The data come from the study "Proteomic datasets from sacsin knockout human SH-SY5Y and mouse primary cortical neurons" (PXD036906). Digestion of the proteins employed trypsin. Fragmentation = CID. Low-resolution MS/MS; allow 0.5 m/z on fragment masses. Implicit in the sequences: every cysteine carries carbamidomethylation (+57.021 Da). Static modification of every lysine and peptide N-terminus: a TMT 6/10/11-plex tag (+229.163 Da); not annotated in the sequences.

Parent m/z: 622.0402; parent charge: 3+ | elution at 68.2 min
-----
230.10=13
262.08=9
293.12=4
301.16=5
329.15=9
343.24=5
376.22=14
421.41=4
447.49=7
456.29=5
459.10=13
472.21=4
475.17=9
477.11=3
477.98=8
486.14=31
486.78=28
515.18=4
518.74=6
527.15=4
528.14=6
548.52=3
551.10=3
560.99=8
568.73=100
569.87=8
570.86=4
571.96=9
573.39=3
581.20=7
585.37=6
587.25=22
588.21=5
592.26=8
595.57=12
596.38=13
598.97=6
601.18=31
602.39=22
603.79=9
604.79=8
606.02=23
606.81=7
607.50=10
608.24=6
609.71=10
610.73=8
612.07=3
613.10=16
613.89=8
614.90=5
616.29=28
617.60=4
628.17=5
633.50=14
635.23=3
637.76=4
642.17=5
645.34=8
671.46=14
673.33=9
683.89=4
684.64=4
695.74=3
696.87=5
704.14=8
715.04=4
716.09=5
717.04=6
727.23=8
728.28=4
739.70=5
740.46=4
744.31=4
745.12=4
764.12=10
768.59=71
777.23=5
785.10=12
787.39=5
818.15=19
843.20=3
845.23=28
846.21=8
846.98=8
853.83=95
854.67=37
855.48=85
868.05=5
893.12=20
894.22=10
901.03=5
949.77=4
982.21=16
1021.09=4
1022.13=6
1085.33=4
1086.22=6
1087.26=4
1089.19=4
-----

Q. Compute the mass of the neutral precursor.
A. Take the m/z, subtract 1.00728, multiply what remains by 3, and you get 1863.099 Da.

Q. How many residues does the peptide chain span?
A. 13 amino acid residues.

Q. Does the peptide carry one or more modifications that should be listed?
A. No, none to report.

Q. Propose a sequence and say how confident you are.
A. VGSGAYEQVVIKR
Estimated probability: 99%
Other possibilities: none found

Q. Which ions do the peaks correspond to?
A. 645.34 -> y3 | 486.14 -> y6++ | 768.59 -> y12++ | 329.15 -> b1 | 560.99 -> b9++ | 601.18 -> b5 or b10-H2O++ | 616.29 -> parent-H2O+++

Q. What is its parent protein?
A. EEIG family member 2 (Eeig2, Q8BQS4), residues 327 to 339.

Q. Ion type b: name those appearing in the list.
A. b1 and b9.

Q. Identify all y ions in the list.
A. y3, y6 and y12.